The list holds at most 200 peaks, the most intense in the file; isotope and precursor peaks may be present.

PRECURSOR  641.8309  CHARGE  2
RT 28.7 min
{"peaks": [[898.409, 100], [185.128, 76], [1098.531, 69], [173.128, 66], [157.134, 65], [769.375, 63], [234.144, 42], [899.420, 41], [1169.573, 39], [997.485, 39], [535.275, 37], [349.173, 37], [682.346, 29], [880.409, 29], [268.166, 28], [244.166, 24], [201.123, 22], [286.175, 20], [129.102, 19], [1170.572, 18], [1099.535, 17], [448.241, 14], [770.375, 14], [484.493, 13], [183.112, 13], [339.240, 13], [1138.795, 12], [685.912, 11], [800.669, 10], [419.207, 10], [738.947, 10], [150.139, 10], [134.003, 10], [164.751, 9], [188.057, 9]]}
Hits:
* IATVESFSVDSK (99%)
Mass error: +1.6 ppm
Share of listed intensity explained: 86%
Bonds covered: 10 of 11
Ions assigned:
y8	898.409
b2	185.128
y10	1098.531
int(TV-CO)	173.128
a2	157.134
y7	769.375
y2	234.144
y8+i	899.420
y11	1169.573
y9	997.485
y5	535.275
y3	349.173
y6	682.346
y8-H2O	880.409
b3-H2O	268.166
int(TV)	201.123
b3	286.175
y1-H2O	129.102
y11+i	1170.572
y10+i	1099.535
y4	448.241
y7+i	770.375
int(TV-H2O)	183.112

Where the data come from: For digestion, trypsin was used. The fragmentation method was HCD, and the measurements were made on Q Exactive HF.